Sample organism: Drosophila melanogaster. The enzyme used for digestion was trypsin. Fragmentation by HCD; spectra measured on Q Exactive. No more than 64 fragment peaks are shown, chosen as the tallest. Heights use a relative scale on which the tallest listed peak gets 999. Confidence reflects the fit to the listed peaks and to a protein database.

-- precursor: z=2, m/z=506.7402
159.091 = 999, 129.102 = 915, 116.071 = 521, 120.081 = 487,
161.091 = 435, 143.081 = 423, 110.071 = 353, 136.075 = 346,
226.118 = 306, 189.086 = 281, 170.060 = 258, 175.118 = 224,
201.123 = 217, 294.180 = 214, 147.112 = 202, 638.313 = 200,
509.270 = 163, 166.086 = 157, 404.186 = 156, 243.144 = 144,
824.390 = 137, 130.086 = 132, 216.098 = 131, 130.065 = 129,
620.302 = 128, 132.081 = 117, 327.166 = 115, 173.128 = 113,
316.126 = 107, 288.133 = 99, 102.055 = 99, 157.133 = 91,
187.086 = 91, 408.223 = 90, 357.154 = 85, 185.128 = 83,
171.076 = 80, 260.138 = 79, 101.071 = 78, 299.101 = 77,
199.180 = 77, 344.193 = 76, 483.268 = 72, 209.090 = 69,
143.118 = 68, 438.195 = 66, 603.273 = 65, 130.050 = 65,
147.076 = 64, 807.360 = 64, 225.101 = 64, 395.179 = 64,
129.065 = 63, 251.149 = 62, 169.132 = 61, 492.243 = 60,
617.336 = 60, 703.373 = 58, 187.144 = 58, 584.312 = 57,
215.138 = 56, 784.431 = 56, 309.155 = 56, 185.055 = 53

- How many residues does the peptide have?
  8 residues.

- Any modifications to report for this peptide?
  No, none to report.

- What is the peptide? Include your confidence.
  STWETNKF
Conf.: high

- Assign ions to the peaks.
  166.086 y1 | 294.180 y2 | 408.223 y3 | 509.270 y4 | 638.313 y5 | 824.390 y6 | 189.086 b2 | 492.243 y4-NH3 | 620.302 y5-H2O | 807.360 y6-NH3 | 404.186 y6-NH3++ | 171.076 b2-H2O | 357.154 b3-H2O | 161.091 a2 | 344.193 int TNK | 102.055 immonium E | 120.081 immonium F | 159.091 immonium W

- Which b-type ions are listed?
  b2.

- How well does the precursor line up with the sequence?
  The calculated m/z is 506.7404, so the error is -0.3 ppm.